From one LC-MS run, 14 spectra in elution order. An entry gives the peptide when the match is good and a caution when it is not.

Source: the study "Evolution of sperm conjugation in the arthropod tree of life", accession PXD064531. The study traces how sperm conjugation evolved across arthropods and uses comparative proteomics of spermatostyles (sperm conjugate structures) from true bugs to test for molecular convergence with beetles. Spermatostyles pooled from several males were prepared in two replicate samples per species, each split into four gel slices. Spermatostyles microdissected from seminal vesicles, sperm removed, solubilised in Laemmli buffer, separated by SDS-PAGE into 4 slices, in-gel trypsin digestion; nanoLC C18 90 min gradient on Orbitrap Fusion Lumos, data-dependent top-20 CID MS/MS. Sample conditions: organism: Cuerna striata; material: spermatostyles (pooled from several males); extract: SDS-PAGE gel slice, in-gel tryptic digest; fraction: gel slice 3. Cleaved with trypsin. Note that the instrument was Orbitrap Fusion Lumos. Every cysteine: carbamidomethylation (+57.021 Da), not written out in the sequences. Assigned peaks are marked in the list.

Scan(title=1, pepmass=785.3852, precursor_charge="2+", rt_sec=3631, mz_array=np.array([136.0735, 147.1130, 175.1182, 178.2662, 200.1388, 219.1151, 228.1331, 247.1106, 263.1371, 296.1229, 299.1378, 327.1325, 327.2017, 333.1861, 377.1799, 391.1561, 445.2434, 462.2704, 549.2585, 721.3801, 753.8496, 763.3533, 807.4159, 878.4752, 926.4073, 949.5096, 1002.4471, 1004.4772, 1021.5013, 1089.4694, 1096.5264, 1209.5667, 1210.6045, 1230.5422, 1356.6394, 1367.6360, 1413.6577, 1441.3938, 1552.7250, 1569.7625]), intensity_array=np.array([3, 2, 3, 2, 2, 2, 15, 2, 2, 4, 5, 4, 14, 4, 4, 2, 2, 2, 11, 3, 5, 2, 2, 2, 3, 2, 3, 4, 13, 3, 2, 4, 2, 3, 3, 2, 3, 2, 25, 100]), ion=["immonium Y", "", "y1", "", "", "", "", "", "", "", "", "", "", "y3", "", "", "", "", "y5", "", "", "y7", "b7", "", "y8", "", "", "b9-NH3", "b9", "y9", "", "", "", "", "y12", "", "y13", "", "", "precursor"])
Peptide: RGPGLYYVDSEGTR (99%)
Explained intensity: 57%

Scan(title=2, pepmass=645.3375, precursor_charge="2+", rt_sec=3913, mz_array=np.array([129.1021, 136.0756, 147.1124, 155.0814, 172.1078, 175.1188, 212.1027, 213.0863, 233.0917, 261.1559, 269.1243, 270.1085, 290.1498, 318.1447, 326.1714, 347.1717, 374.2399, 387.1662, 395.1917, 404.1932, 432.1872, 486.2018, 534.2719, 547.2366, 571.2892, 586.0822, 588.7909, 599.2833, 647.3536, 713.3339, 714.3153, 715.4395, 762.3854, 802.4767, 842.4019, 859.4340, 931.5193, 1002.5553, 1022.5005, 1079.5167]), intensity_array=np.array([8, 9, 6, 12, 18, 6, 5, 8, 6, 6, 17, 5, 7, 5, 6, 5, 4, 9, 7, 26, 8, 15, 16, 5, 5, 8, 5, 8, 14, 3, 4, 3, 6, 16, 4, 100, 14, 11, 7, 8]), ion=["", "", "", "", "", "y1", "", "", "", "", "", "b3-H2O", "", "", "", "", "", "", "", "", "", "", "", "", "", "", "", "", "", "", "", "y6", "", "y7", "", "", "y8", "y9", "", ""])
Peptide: ADTAESNLSLIR (90%)
Explained intensity: 13%
Probable co-eluting peptide: GGPGYPDICLNK/2 at m/z 645.81, with y1 147.11, b3 212.10, y2 261.16, b4 269.12, y3 374.24, b5 432.19, y4 534.27, y5 647.35, y6 762.39, y7 859.43, y8 1022.50, y9 1079.52

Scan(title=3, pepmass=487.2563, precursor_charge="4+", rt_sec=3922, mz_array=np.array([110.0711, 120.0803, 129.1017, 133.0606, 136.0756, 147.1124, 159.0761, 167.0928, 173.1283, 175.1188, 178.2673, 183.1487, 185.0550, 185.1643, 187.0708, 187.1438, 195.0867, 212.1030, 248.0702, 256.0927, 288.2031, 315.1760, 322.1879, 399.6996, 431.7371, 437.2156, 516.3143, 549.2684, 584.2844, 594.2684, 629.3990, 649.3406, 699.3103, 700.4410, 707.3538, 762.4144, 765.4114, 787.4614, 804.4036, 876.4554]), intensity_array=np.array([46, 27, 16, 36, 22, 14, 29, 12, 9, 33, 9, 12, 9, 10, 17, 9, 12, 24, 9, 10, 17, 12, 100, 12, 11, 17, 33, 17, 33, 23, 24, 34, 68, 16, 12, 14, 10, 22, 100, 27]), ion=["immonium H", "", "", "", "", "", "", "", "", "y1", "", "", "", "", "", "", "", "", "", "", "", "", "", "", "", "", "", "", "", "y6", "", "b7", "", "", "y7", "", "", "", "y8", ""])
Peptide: VNIHGGAVSLGHPIGMSGSR (90%)
Explained intensity: 26%

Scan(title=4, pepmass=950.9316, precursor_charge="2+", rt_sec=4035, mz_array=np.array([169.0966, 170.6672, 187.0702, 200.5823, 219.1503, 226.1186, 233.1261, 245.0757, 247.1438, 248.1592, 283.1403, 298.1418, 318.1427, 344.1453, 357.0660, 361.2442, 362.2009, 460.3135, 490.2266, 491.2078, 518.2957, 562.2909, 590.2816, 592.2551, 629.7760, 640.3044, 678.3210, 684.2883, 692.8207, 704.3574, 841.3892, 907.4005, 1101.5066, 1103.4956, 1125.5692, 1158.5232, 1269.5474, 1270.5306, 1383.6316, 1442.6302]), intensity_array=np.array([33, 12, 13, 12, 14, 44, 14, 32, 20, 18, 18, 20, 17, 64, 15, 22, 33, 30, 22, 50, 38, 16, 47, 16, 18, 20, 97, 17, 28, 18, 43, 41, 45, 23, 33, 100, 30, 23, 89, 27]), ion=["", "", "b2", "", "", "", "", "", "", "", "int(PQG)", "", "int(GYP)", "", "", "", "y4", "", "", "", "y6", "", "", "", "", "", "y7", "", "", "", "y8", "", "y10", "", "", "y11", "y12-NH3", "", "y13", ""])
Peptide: EGYPAPQGPYYCGVGASK (90%)
Explained intensity: 41%

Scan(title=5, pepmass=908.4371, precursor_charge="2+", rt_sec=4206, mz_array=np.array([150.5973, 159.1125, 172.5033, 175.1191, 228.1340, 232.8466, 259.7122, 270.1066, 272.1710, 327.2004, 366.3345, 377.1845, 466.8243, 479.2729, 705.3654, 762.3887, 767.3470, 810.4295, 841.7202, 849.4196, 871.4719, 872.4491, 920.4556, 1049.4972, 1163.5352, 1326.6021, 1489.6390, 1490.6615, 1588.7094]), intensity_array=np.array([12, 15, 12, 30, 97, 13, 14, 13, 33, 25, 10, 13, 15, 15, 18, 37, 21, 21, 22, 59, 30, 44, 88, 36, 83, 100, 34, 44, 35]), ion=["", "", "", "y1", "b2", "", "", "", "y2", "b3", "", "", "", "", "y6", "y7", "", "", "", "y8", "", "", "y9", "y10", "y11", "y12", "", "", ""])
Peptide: INVYYNEASGGNYVPR (99%)
Explained intensity: 61%

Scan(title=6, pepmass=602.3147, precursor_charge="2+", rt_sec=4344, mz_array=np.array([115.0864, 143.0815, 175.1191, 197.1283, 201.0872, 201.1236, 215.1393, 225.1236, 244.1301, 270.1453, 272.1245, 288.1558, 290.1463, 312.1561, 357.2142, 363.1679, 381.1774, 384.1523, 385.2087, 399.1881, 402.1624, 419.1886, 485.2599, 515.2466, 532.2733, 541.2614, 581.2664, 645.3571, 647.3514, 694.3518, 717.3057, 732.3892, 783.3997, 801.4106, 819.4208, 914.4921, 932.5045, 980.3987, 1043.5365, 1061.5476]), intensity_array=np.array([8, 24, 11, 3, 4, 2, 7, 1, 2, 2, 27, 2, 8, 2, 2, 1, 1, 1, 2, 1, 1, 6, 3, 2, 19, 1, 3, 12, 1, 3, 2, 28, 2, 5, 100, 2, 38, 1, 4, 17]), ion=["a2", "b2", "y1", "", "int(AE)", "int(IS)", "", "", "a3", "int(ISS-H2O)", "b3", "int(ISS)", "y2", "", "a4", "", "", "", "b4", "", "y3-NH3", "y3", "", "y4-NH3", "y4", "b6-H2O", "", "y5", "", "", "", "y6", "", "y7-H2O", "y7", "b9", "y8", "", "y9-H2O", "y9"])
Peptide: AAEISSILEDR (99%)
Explained intensity: 91%

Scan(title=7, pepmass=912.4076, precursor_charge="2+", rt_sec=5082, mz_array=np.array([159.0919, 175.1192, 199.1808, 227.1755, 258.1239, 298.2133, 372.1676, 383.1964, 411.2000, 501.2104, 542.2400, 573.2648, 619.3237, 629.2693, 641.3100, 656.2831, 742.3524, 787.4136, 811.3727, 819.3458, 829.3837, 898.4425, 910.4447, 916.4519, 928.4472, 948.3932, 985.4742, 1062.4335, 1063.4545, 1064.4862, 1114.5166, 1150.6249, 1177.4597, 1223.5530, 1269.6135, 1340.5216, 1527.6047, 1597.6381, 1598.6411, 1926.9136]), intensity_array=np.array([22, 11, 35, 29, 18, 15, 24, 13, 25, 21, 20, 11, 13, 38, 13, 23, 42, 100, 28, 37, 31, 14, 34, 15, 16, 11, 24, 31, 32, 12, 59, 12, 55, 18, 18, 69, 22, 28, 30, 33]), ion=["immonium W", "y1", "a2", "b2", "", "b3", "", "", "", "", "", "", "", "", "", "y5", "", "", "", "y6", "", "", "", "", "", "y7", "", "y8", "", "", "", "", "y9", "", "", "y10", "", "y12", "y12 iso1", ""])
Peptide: LIAWYDNEYGYTCR (99%)
Explained intensity: 36%
Probable co-eluting peptide: AYHEQLSVGEITNACFEPANQMVK/3 at m/z 912.76, with b3 372.17, b4 501.21, y5 619.32, b5 629.27, b6 742.35, y7 787.41, b7 829.38, y8 916.45, b8 928.45, b9 985.47, b10 1114.52, y10 1223.55

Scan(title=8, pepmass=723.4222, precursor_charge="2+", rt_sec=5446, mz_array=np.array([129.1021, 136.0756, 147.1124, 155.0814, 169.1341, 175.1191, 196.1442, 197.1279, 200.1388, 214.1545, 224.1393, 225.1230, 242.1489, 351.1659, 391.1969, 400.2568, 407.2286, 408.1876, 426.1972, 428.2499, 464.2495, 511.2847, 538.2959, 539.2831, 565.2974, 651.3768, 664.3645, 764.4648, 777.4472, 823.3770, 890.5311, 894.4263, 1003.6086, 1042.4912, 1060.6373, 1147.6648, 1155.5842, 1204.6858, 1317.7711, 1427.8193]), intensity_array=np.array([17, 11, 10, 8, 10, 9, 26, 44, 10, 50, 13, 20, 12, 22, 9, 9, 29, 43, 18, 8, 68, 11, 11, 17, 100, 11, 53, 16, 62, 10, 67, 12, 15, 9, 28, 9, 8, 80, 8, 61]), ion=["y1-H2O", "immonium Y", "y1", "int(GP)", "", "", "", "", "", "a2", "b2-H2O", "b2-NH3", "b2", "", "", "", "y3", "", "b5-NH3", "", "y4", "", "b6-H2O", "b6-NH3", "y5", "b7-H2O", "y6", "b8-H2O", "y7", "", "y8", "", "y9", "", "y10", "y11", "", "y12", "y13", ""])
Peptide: QLGSGLLLVTGPYK (99%)
Explained intensity: 71%

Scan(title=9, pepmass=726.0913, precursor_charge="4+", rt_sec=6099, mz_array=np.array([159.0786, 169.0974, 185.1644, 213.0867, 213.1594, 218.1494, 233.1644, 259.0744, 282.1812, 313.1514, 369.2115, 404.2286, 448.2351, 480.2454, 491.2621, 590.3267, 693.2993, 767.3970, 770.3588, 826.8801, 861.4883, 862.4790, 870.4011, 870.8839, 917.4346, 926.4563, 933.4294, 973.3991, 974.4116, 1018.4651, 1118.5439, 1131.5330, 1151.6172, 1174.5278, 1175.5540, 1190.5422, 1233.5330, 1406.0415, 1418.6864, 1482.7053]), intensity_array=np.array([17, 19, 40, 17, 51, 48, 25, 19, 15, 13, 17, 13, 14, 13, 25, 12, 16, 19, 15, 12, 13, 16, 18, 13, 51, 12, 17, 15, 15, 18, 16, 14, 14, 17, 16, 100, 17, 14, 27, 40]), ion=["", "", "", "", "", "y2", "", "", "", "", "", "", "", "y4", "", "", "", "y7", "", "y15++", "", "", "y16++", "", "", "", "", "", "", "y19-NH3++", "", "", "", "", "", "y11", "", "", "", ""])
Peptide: GILGYTEDDVVSSDFIGDNHSSIFDAK (60%) or none of these (40%)
Probable co-eluting peptide: VLLPALSPTM(+15.99)EM(+15.99)GTIVSWAK/3 at m/z 726.05, with b2 213.16, y3 404.23, y4 491.26, y5 590.33, y8 861.49, y13 1482.71

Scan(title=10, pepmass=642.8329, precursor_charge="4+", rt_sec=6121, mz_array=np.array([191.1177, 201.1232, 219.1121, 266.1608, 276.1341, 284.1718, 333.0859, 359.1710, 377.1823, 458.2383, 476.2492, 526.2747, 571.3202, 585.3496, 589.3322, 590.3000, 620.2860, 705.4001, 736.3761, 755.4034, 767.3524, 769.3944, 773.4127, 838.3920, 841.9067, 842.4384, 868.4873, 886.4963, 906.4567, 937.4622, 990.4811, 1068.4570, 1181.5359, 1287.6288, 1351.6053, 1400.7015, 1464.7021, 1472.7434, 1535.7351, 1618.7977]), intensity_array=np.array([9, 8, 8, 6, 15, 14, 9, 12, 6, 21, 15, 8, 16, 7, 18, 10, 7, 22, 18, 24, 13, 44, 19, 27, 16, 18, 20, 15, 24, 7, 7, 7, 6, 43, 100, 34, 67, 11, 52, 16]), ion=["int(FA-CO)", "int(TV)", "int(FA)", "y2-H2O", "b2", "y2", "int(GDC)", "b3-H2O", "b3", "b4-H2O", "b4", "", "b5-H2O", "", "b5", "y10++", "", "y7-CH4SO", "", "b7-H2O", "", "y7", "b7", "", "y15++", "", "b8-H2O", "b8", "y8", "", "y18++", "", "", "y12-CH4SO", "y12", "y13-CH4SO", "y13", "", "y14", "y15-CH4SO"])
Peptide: FQTVIPSIFAIGDCIHGPM(+15.99)LAHK (99%)
Explained intensity: 84%
Probable co-eluting peptide: TFDTNLANLVAFEENTK/3 at m/z 642.99, with y5 620.29, y6 767.35, y7 838.39, y8 937.46

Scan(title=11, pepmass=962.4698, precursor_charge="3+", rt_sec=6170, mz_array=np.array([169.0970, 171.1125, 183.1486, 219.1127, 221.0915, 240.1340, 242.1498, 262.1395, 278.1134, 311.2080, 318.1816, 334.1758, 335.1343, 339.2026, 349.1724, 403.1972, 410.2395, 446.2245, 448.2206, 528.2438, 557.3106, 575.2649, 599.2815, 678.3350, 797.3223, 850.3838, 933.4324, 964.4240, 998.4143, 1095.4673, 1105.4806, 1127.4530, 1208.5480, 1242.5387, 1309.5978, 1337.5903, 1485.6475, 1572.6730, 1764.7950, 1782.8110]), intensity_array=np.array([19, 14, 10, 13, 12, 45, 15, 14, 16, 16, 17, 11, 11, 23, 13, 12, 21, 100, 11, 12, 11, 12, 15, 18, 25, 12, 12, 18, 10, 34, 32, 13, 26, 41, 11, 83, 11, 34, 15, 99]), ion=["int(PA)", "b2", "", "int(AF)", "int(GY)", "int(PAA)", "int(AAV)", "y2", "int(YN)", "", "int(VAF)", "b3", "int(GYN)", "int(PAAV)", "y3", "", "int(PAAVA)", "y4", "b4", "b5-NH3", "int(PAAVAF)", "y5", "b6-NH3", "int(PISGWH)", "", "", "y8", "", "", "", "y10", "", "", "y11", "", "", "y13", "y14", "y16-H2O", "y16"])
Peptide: IGYNPAAVAFVPISGWHGDNMLEPSDK (99%)
Explained intensity: 71%

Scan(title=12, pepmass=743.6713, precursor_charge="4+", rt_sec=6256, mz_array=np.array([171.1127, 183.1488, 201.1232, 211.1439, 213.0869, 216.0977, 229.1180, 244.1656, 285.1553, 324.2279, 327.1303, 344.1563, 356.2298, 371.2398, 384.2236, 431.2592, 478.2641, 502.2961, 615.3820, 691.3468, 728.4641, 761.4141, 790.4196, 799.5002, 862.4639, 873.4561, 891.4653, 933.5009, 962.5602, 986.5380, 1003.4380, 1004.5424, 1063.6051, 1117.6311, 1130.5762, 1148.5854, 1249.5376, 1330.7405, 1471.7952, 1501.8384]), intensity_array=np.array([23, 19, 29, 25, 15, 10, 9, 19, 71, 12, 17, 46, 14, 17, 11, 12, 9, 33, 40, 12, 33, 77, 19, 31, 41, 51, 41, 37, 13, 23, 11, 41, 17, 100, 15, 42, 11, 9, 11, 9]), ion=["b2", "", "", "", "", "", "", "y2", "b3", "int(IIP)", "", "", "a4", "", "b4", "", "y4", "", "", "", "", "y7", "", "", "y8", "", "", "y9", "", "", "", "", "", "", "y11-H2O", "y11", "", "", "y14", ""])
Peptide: AVNVPVVGGHSGVTIIPLISQATPSVSFPK (90%)
Explained intensity: 36%
Probable co-eluting peptide: DLGGQSTTNEYTYAIIANLGK/3 at m/z 743.71, with b2 229.12, y4 431.26, y5 502.30, y6 615.38, y7 728.46, y8 799.50, y9 962.56, y10 1063.61

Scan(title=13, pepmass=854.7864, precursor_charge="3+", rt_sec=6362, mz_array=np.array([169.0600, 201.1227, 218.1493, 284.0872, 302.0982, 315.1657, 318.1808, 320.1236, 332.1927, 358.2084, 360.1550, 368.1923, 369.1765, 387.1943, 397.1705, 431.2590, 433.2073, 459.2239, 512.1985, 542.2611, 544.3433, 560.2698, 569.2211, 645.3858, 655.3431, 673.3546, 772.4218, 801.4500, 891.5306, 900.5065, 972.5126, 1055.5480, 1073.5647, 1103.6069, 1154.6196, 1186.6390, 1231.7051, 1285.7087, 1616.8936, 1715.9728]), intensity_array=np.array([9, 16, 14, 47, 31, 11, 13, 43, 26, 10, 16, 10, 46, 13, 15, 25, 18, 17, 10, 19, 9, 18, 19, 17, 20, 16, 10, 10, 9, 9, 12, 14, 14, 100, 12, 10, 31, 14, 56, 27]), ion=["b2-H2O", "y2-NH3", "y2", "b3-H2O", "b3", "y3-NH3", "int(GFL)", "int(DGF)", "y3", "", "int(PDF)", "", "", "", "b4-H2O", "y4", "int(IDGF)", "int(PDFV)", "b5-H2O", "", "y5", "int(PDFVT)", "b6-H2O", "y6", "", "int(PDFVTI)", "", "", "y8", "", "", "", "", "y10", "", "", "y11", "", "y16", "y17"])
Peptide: EGDIDGFLVGGASLKPDFVTIVNAK (90%)
Explained intensity: 74%

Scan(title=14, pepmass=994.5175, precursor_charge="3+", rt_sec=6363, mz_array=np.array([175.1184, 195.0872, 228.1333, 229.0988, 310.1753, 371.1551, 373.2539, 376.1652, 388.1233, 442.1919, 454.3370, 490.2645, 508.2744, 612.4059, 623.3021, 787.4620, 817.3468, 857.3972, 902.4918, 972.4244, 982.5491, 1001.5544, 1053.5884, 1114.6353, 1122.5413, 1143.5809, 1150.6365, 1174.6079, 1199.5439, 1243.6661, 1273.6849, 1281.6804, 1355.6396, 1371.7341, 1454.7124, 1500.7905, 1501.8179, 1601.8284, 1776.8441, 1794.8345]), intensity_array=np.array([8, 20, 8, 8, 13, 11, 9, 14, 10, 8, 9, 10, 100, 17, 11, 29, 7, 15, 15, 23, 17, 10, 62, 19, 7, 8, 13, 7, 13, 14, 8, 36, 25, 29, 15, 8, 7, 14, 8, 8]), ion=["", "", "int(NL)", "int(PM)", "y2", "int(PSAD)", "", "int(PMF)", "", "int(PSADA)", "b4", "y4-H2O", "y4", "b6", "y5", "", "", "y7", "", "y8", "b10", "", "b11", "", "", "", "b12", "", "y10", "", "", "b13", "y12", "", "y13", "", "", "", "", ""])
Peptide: KVIISAPSADAPMFVVGVNLDAYDPTYK (99%)
Explained intensity: 64%